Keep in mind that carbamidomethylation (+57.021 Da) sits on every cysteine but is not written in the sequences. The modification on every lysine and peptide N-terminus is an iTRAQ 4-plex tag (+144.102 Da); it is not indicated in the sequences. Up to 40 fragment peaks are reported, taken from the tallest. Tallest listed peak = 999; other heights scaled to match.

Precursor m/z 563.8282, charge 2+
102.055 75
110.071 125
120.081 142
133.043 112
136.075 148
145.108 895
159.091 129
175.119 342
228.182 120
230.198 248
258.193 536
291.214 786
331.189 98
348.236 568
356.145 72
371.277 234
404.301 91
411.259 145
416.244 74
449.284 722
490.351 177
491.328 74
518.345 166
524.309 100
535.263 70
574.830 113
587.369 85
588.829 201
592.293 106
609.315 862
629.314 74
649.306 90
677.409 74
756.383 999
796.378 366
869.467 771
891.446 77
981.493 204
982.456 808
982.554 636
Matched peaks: 120.08 immonium F, 133.04 immonium C(cam), 145.11 intact tag, 230.20 a_1, 258.19 b_1, 291.21 y_1, 348.24 y_2, 371.28 b_2, 449.28 y_3, 490.35 a_3, 518.35 b_3, 592.29 y_4-NH3, 609.32 y_4, 756.38 y_5, 869.47 y_6
Peptide: LLFCTGK [0.50]; LIFCTGK [0.50]
Precursor neutral mass: 1125.642 Da

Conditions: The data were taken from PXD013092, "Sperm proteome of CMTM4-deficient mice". Taxon: Mus musculus. The sample: material: sperm; itraq mix: Cmtm4 knockout and wild type. Digested with trypsin. The spectra were recorded on Q Exactive.